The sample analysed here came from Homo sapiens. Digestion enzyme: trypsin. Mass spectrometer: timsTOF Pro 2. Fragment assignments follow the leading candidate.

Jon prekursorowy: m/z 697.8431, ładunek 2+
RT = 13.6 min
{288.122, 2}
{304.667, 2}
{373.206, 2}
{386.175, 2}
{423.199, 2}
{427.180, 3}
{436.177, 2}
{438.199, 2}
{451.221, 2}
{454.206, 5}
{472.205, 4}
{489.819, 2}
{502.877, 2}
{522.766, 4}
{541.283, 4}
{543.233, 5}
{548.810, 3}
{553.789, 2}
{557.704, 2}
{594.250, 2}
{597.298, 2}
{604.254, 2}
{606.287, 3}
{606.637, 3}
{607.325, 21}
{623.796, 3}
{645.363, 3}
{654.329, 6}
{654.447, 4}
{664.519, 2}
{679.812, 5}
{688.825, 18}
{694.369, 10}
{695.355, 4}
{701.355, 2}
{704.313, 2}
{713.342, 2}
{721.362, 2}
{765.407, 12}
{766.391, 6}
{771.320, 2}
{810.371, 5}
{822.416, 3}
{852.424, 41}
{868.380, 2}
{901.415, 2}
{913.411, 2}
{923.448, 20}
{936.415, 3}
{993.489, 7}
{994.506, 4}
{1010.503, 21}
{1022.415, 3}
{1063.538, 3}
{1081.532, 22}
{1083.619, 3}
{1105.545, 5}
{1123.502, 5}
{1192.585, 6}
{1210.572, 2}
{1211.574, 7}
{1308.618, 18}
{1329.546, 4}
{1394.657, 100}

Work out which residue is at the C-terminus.
Arginine, symbol R.

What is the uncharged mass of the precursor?
(m/z − 1.00728) × 2 = 1393.672 Da.

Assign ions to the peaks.
y5 at 607.325, y6 at 694.369, y7 at 765.407, y8 at 852.424, y10 at 1010.503, y11 at 1081.532, y11^2 at 541.283, y12 at 1210.572, y13^2 at 654.329, b5 at 472.205, b6 at 543.233, b12 at 1123.502, y10-NH3 at 993.489, y11-H2O at 1063.538, y12-H2O at 1192.585, precursor-H2O^2 at 688.825, int EAS at 288.122, int SPHT at 423.199

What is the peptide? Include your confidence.
SPEASASASPHTPR 90%

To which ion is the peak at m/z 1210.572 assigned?
It is y12 at m/z 1210.572: the last 12 residues (EASASASPHTPR), charge 1+.

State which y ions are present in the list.
y5, y6, y7, y8, y10, y11, y12 and y13.

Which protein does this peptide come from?
Protein Shroom3 (SHROOM3, Q8TF72), residues 970 to 983.

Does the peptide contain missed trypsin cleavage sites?
No missed cleavages.